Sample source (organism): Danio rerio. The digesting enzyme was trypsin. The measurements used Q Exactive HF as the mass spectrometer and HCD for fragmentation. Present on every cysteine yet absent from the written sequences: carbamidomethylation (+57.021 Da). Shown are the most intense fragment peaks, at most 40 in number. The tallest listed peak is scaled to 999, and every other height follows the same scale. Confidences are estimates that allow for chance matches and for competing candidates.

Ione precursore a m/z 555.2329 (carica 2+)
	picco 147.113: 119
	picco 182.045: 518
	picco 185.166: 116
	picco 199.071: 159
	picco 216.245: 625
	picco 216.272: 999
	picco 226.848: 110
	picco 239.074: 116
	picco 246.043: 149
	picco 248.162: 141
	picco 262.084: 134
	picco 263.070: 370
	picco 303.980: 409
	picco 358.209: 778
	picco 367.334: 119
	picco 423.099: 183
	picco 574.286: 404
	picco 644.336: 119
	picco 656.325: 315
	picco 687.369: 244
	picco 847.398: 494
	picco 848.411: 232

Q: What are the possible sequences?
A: DM(ox)CLSEPNK
Confidence: 0.99

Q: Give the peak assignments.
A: y1 = 147.113, b2-CH4SO = 199.071, b2 = 263.070, y3 = 358.209, b3 = 423.099, y5 = 574.286, y6 = 687.369, y7 = 847.398